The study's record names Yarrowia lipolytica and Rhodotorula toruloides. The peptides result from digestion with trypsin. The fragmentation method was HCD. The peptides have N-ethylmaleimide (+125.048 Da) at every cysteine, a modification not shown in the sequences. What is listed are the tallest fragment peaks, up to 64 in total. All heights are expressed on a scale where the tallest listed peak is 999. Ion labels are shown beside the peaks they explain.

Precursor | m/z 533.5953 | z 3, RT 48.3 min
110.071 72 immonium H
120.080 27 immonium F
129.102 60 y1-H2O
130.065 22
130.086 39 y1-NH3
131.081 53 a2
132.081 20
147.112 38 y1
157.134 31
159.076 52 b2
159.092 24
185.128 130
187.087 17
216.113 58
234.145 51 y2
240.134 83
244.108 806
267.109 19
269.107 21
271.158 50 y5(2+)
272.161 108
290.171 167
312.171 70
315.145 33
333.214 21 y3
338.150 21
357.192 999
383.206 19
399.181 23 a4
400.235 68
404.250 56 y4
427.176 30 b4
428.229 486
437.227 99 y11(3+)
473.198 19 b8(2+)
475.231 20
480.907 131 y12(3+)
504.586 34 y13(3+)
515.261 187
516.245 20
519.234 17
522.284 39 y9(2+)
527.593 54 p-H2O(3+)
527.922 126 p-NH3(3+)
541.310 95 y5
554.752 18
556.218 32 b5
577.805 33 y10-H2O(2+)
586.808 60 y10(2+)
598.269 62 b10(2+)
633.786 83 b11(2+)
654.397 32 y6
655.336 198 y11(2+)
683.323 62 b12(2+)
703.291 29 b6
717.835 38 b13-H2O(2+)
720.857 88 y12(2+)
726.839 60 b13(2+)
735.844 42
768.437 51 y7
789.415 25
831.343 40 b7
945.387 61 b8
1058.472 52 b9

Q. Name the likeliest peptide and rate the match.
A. SAMHEFQNLHAVSK - 99%